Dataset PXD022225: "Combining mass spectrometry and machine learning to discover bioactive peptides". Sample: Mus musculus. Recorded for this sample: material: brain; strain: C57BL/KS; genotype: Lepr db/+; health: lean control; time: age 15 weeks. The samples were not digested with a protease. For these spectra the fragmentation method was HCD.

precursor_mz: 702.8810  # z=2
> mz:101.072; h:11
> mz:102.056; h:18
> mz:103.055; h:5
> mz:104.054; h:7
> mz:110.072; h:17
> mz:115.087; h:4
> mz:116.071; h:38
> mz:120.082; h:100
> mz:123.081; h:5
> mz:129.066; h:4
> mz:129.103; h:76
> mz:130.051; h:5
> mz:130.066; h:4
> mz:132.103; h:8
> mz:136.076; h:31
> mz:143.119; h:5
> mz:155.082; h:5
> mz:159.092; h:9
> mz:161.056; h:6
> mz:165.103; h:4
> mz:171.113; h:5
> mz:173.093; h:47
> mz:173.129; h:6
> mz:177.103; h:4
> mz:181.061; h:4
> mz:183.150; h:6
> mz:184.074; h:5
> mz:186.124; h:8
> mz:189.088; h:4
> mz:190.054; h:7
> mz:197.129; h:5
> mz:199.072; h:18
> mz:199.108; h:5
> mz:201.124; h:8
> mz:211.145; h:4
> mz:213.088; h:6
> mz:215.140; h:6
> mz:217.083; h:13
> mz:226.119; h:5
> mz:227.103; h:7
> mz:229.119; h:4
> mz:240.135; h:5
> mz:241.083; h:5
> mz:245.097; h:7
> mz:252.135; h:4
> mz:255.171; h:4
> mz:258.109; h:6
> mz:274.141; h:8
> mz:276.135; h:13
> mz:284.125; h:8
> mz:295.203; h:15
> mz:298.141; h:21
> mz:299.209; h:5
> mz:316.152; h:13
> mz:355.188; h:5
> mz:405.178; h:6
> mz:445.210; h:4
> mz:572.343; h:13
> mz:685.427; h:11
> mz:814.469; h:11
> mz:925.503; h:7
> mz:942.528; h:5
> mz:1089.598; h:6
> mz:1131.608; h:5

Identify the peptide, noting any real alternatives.
ESVFQELGKLTGP
Assignment confidence: probable, 90%

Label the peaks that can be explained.
imm. F (120.08), y2 (173.09), y1 (116.07), b3-H2O (298.14), a1 (102.06), b2-H2O (199.07), internal FQ (276.14), b2 (217.08), y6 (572.34), b3 (316.15), imm. Q (101.07), y8 (814.47), y7 (685.43), internal GK (186.12), y3 (274.14), y9-NH3 (925.50), y10 (1089.60), internal QE (258.11), internal FQE (405.18), internal LT (215.14), y9 (942.53), internal LG-CO (143.12), y2-H2O (155.08), internal LGK (299.21), internal LT-H2O (197.13), internal LG (171.11), b10 (1131.61), b4-H2O (445.21), a2 (189.09)

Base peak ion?
The ion imm. F accounts for m/z 120.082: the immonium ion of phenylalanine.

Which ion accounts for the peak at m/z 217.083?
The peak at m/z 217.083 is the ion b2, which here means the first 2 residues (ES), charge 1+.

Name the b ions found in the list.
b2, b3 and b10.